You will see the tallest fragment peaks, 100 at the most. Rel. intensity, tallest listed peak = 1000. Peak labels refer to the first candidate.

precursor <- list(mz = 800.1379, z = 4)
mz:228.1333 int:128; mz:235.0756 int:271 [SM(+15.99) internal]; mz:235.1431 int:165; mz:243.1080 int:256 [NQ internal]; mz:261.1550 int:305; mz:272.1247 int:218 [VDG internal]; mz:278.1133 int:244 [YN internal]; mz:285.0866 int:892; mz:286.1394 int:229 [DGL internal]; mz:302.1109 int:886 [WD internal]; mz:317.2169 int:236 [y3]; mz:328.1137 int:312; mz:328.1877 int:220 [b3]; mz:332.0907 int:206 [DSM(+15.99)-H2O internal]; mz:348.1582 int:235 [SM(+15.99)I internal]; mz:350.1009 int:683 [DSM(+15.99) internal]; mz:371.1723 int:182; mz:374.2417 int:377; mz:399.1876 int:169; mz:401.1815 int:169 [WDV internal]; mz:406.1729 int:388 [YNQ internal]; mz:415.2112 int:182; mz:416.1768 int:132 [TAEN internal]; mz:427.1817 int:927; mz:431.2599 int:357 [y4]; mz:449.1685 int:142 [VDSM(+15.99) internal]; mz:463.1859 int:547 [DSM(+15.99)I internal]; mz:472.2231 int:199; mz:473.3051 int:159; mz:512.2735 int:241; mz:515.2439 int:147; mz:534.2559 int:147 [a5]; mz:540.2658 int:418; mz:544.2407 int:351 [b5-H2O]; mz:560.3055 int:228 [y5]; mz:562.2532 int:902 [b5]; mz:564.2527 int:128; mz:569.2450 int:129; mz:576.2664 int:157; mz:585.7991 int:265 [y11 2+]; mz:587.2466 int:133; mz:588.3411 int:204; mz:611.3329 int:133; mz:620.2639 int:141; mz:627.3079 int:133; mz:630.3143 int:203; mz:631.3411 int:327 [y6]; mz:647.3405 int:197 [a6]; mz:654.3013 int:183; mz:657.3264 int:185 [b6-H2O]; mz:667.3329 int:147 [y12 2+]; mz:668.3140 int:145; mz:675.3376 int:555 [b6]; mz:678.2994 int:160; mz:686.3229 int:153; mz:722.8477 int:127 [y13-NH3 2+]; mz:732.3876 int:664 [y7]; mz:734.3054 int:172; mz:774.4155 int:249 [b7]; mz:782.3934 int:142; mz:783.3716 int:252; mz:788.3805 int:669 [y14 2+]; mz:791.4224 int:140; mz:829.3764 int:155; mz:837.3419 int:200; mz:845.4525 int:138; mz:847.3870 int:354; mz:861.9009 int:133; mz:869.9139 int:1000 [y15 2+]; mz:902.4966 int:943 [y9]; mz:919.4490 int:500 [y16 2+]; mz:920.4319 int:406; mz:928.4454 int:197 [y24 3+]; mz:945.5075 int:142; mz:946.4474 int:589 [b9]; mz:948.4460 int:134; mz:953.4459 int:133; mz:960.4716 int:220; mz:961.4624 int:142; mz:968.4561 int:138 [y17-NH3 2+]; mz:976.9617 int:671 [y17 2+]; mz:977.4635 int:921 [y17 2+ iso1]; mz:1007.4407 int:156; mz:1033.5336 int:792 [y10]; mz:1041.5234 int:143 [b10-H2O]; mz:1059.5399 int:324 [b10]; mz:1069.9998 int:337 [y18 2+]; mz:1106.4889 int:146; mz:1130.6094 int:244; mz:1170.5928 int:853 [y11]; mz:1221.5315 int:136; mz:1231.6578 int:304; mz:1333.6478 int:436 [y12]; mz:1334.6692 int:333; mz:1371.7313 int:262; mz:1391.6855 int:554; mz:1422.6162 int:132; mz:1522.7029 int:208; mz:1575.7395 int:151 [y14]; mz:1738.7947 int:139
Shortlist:
#1 LVDSM(+15.99)IVDGLWDVYNQYHMGITAENVAK | 99%
PTMs: oxidation on M5 | Theoretical neutral mass: 3196.5209 Da | Mass error: +0.5 ppm | Explained intensity: 60% | Cleavages seen: 20 of 27 | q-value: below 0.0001 | From protein: Acetyl-CoA acetyltransferase (Acetoacetyl-CoA thiolase) (phaA, Q1LNN6) | Protein positions: 139-166 | Protein's organism: Cupriavidus metallidurans | Measured neutral mass: 3196.522 Da | Order not shown by the fragments: L1-D3, D8-G9, N15-Q16, G20-I21, V26-K28

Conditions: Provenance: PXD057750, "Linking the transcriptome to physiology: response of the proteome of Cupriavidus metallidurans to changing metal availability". Source species: Cupriavidus metallidurans CH34. Recorded for this sample: medium: Tris-buffered mineral salt medium with sodium gluconate. Digestion was done with trypsin. Spectra from Orbitrap Exploris 480, fragmentation method HCD.